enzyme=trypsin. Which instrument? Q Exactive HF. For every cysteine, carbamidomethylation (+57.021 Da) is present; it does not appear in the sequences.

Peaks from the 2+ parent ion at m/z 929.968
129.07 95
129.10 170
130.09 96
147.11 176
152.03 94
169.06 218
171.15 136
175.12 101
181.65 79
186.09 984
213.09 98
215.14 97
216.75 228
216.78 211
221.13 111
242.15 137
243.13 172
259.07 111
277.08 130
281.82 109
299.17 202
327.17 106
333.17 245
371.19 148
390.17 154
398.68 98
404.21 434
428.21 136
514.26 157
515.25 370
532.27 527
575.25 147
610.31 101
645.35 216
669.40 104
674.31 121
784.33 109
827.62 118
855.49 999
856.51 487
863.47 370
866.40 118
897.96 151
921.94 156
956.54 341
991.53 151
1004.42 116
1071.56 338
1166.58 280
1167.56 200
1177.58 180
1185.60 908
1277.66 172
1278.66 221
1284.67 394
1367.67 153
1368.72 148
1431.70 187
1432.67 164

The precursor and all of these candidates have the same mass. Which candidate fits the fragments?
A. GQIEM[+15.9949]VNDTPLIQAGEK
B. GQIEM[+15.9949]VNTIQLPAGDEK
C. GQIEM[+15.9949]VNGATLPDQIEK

Answer: A

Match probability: 0.99
Annotated peaks:
y8: 855.49
b2: 186.09
y11: 1185.60
y5: 532.27
y4: 404.21
y12: 1284.67
y5-NH3: 515.25
y9: 956.54
y10: 1071.56
y3: 333.17
b2-NH3: 169.06
y6: 645.35
b3: 299.17
y13: 1431.70
y1: 147.11
int(IE): 243.13
y1-H2O: 129.10
y5-H2O: 514.26
int(IEM[+15.9949]): 390.17
prec-CH4SO²⁺: 897.96
int(QIE): 371.19
b5: 575.25
int(QI): 242.15
b4: 428.21
int(EM[+15.9949]): 277.08
b6: 674.31
b9: 1004.42
int(EM[+15.9949]-H2O): 259.07
int(IE-CO): 215.14
y1-NH3: 130.09
int(AG): 129.07